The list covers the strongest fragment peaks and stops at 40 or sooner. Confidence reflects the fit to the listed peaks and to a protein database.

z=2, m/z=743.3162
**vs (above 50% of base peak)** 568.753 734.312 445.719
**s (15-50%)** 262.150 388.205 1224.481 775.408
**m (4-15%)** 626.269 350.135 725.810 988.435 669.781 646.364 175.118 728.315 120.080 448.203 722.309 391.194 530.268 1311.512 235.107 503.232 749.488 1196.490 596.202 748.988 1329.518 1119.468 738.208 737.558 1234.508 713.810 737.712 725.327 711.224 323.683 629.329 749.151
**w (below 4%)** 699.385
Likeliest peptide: FSDMDDEVRESR
Confidence: very high, 99%
PTMs: none
Chemical formula: C59H92N18O25S
Calculated monoisotopic mass: 1484.6202 Da
Observed mass: 1484.618 Da
Residues the ladder does not order: V8-R9
Peak identities:
* 120.080 = imm F
* 175.118 = y1+
* 235.107 = b2+
* 262.150 = y2+
* 350.135 = b3+
* 388.205 = y6++
* 391.194 = y3+
* 445.719 = y7++
* 503.232 = y8++
* 530.268 = y4-NH3+
* 568.753 = y9++
* 596.202 = b5+
* 626.269 = y10++
* 629.329 = y5-NH3+
* 646.364 = y5+
* 669.781 = y11++
* 711.224 = b6+
* 734.312 = prec-H2O++
* 775.408 = y6+
* 988.435 = y8-NH3+
* 1119.468 = y9-NH3+
* 1196.490 = a10+
* 1224.481 = b10+
* 1234.508 = y10-NH3+
* 1311.512 = b11+

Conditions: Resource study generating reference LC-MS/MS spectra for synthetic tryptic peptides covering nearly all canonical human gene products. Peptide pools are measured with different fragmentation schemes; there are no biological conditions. Sample details: run type: standard. Fragmentation | HCD. Material: synthetic peptides.